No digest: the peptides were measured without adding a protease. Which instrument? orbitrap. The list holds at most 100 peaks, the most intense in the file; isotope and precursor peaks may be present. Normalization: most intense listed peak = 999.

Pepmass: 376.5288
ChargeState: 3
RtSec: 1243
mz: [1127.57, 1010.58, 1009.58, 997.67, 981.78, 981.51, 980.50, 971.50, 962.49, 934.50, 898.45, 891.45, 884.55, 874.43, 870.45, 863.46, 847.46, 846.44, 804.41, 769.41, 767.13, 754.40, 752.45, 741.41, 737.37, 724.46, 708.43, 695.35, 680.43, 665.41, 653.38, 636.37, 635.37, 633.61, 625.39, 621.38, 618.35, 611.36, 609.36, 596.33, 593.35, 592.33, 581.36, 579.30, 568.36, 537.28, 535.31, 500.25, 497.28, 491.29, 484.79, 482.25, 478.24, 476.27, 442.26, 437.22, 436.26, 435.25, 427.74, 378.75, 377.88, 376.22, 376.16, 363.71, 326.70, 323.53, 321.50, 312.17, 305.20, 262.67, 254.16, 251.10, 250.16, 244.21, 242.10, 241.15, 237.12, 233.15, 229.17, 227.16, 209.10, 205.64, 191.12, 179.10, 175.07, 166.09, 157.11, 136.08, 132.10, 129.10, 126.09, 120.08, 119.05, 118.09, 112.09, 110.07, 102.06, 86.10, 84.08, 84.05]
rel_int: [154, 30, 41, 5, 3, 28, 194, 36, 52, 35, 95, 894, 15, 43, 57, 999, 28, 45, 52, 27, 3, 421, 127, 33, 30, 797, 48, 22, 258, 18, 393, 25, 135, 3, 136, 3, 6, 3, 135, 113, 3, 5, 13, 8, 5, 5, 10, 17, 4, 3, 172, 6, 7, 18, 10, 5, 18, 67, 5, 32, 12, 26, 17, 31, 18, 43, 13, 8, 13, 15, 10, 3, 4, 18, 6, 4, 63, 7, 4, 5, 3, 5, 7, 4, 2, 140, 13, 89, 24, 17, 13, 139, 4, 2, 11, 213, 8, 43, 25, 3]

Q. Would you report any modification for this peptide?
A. No, none.

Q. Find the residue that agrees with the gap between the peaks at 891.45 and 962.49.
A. The step is 71.04; alanine (A) has residue mass 71.04 and matches it.

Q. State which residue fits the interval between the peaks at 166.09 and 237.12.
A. The distance between the peaks is 71.03, which fits the residue mass of alanine (A), 71.04.

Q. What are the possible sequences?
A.
- RPRADTGHAF	0.99

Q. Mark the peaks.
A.
y(1)+ 166.09
y(2)+ 237.12
b(2)+ 254.16
b(3)++ 205.64
b(4)++ 241.15
b(5)+ 596.33
b(7)+ 754.40
b(8)+ 891.45
b(9)+ 962.49
b(5)-NH3+ 579.30
b(7)-NH3+ 737.37
b(8)-H2O++ 437.22
a(8)+ 863.46
a(9)+ 934.50
parent+ 1127.57
H immonium 110.07
R-NH3 immonium 112.09
F immonium 120.08

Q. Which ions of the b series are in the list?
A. b2, b3, b4, b5, b7, b8 and b9.